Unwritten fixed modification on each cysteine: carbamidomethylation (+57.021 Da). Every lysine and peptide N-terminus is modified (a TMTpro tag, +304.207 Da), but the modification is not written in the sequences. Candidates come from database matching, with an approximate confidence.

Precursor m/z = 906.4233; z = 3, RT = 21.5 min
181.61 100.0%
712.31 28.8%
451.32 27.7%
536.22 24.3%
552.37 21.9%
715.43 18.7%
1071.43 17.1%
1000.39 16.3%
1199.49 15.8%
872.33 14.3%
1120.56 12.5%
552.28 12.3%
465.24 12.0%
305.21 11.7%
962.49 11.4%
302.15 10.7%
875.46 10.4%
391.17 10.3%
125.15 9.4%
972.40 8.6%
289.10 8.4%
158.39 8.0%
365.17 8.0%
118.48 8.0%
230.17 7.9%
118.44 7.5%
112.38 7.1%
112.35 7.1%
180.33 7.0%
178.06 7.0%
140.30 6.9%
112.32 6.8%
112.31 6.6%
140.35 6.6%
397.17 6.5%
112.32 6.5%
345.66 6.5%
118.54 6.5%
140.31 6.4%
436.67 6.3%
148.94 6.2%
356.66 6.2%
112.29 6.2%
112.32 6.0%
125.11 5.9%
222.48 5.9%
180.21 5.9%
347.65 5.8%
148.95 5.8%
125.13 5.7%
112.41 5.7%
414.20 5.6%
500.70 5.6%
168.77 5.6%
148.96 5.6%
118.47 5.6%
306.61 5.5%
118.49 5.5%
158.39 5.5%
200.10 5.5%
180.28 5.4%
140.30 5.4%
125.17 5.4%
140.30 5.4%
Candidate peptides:
* CSCCQAQLGDIGTSCYTK (confidence 99%)
Formula: C98[13C]14H183N27[15N]4O38S4
Calculated monoisotopic mass: 2716.2574 Da
Share of listed intensity explained: 36%
Bond coverage: 13 of 17
Protein match: LIM domain transcription factor LMO4 (LMO4, P61968)
Residues: 50-67
Protein's organism: Homo sapiens
Measured neutral mass: 2716.248 Da
Order not fixed by the main ion series: L8-I11, G12-T13
Explained peaks: 451.32 -> y1; 552.37 -> y2; 715.43 -> y3; 875.46 -> y4; 962.49 -> y5; 1120.56 -> y7; 465.24 -> b1; 552.28 -> b2; 712.31 -> b3; 872.33 -> b4; 1000.39 -> b5; 1071.43 -> b6; 1199.49 -> b7; 972.40 -> a5; 414.20 -> internal QLGD; 305.21 -> whole tag

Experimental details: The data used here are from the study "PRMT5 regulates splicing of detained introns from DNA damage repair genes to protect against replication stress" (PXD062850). The sample is from Homo sapiens. Conditions of this sample: material: Merkel cell carcinoma cells. Proteolytic enzyme: trypsin. Spectra were acquired by HCD fragmentation; the instrument was Orbitrap Eclipse.